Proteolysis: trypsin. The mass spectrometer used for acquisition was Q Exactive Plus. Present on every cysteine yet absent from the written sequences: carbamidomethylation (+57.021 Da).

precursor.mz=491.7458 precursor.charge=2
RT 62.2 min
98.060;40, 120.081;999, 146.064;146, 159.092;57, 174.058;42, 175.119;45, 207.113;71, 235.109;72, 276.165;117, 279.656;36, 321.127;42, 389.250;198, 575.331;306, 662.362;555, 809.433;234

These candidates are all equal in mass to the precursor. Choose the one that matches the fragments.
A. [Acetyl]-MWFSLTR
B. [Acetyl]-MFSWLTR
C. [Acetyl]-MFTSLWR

B, which is [Acetyl]-MFSWLTR.

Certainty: 99%
Fragment ions:
120.081  Imm-F
146.064  a1
159.092  Imm-W
174.058  b1
175.119  y1
207.113  int. FS-CO
235.109  int. FS
276.165  y2
279.656  y4-NH3 2+
321.127  b2
389.250  y3
575.331  y4
662.362  y5
809.433  y6